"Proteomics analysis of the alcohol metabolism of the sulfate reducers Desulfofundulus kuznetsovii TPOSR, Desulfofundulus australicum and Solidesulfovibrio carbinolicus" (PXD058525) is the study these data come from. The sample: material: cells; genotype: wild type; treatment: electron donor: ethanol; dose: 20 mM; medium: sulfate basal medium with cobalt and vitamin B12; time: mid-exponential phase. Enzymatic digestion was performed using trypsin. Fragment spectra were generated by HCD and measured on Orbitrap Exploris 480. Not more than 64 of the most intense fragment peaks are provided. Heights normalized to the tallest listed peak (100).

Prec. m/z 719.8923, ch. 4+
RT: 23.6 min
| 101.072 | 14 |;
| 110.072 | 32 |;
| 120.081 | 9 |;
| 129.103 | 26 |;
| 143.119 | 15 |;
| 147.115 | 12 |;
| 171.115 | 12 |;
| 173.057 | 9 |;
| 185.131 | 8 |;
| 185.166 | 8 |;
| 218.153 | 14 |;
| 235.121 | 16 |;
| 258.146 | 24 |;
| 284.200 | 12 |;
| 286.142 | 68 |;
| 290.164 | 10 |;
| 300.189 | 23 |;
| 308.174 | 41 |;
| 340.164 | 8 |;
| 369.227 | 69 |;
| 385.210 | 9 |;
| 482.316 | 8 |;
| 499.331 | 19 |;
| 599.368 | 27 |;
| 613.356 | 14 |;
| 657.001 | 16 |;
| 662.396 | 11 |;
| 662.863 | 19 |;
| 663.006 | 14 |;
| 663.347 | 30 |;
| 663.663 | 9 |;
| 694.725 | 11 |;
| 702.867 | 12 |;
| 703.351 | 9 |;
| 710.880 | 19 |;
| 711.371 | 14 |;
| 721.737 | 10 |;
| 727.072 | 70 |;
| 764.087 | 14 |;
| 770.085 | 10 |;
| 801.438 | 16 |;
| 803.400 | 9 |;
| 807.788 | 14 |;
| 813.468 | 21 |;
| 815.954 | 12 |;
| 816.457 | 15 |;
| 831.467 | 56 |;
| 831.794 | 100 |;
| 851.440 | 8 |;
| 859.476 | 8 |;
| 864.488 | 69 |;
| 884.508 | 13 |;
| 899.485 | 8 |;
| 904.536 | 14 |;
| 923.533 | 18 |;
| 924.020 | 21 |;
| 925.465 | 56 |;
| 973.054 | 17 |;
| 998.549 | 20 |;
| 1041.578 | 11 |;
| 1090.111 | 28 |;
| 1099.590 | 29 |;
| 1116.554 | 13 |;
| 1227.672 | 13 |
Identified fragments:
y1	147.12
y2	218.15
y5	499.33
y6	662.40
y8	904.54
y15++	815.95
y18++	973.05
y19++	1041.58
y19+++	694.73
y20++	1090.11
y20+++	727.07
y21+++	770.09
y22+++	807.79
y23+++	831.47
y24+++	864.49
b2	173.06
b3	286.14
b4	385.21
y1-H2O	129.10
b21-NH3++	1099.59
a3	258.15
internal-IVA	284.20
immonium Q	101.07
immonium H	110.07
y15++ M+1	816.46
Interpretation: DGIVALEPHVSKPEQSATLNKYPAIAK
Match probability: 90%
Theoretical neutral mass: 2875.5444 Da; Share of listed intensity explained: 44%; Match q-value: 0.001
Apparently also in the isolation window: NPQTNASIMLPPR (2+), giving b3 340.16, y3 369.23, y4 482.32, y5 613.36, y8 884.51, y11 1227.67